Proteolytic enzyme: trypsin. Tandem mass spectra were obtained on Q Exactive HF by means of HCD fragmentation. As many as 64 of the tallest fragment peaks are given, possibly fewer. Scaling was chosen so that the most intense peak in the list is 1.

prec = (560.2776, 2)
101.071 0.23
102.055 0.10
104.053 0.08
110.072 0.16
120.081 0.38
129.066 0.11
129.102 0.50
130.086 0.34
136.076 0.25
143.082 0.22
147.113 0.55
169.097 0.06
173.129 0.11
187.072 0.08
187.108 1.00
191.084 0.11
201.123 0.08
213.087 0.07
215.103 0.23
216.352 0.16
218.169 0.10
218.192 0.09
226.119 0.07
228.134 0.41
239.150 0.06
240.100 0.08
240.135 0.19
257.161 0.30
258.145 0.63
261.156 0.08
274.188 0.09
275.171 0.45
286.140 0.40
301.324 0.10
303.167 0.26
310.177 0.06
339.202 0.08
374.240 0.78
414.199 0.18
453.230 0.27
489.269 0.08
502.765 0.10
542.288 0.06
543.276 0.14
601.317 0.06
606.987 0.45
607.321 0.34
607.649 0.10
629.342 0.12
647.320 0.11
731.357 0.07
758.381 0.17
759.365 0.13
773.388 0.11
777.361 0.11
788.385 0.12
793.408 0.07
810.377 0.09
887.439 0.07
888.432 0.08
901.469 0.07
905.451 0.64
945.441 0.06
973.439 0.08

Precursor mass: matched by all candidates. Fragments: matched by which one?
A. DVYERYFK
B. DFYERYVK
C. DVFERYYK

DVFERYYK, choice C.

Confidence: 0.99
Fragment assignments: 147.113 y1 +K, 310.177 y2 +Y, 629.342 y4 +RY, 758.381 y5 +E, 905.451 y6 +F, 453.230 y6++, 502.765 y7++ +V, 215.103 b2 +DV, 647.320 b5 +FER, 810.377 b6 +Y, 973.439 b7 +Y, 129.102 y1-H2O, 130.086 y1-NH3, 887.439 y6-H2O, 888.432 y6-NH3, 187.108 a2, 945.441 a7, 102.055 E immonium, 120.081 F immonium, 136.076 Y immonium